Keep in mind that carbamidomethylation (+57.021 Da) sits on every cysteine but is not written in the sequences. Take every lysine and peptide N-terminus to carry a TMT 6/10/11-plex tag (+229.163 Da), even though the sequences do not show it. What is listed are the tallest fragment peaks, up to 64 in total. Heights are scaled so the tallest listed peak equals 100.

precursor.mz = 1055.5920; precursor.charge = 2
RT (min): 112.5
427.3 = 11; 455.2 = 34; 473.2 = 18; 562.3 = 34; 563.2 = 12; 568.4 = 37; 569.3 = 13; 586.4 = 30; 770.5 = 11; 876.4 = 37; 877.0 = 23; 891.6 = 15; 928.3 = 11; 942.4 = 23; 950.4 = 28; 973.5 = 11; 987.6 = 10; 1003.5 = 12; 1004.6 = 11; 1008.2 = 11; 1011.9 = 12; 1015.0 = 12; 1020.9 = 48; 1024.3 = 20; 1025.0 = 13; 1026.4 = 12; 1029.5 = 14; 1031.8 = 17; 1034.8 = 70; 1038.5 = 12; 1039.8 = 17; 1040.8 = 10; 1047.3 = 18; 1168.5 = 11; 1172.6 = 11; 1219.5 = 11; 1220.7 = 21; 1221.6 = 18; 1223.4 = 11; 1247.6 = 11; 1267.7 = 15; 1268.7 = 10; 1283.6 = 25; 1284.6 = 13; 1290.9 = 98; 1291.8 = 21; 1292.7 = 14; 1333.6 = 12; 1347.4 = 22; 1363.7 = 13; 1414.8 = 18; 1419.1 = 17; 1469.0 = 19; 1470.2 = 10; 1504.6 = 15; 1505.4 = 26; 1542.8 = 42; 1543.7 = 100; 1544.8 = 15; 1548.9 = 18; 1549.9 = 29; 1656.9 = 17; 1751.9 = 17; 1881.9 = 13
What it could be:
1. PGALPLLSELAAADNCLR	0.75
Measured neutral mass: 2109.169 Da
Peak labels: 562.3 = y4, 1003.5 = y9, 1219.5 = y11, 1542.8 = y14, 455.2 = b3, 568.4 = b4, 891.6 = b7, 1220.7 = b10, 1548.9 = b14, 427.3 = a3, 563.2 = y4 M+1, 569.3 = b4 M+1, 1221.6 = b10 M+1

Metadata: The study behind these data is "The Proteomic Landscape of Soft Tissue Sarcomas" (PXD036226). The sample under study is from Homo sapiens. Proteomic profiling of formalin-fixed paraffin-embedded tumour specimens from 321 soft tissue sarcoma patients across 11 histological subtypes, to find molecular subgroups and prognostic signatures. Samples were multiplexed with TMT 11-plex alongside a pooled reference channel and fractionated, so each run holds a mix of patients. Experimental condition: material: formalin-fixed paraffin-embedded tumour tissue; clinical group: soft tissue sarcoma; mixed: 10 sarcoma patient samples plus pooled reference; fraction: high-pH fraction 04. For digestion, trypsin was used. How were the spectra acquired? On Orbitrap Fusion Lumos, using CID. Fragments were measured at unit resolution, so match them within 0.5 m/z.